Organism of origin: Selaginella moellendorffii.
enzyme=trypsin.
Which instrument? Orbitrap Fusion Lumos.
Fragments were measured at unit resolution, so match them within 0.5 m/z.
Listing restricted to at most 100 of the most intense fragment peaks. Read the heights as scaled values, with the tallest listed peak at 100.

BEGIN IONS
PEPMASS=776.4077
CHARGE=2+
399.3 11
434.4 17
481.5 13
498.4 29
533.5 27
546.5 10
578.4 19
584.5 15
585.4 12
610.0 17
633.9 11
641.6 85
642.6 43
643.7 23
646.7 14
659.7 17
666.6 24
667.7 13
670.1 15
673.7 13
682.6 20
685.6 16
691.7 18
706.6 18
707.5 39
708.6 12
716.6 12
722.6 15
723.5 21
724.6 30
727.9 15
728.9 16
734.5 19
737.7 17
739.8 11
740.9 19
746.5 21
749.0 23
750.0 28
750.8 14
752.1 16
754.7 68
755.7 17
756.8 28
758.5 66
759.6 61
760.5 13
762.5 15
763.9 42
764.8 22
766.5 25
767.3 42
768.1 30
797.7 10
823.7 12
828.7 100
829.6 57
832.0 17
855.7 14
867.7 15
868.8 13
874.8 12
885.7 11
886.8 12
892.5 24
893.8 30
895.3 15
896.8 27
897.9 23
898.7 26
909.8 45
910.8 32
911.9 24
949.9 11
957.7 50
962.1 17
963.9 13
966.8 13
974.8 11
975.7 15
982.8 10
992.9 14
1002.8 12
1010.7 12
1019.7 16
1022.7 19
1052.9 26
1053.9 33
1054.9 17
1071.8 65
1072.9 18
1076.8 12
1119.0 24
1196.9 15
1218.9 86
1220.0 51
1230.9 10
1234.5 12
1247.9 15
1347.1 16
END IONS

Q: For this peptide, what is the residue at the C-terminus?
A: K (lysine).

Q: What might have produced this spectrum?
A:
1) SFVFNEPVVVESAK (confidence 99%)

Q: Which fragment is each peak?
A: y4 = 434.4, b4 = 481.5, y5 = 533.5, b5-NH3 = 578.4, y11^2 = 610.0, y12^2 = 659.7, b6-NH3 = 707.5, b6-NH3 M+1 = 708.6, b6 = 724.6, precursor-H2O^2 = 767.3, y8 = 828.7, y8 M+1 = 829.6, y9 = 957.7, b9 = 1019.7, y10 = 1071.8, y10 M+1 = 1072.9, y11 = 1218.9, y11 M+1 = 1220.0, b11 = 1247.9

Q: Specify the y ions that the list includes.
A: y4, y5, y8, y9, y10, y11 and y12.

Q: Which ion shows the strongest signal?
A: For m/z 828.7, the assignment is y8: the last 8 residues (PVVVESAK), charge 1+.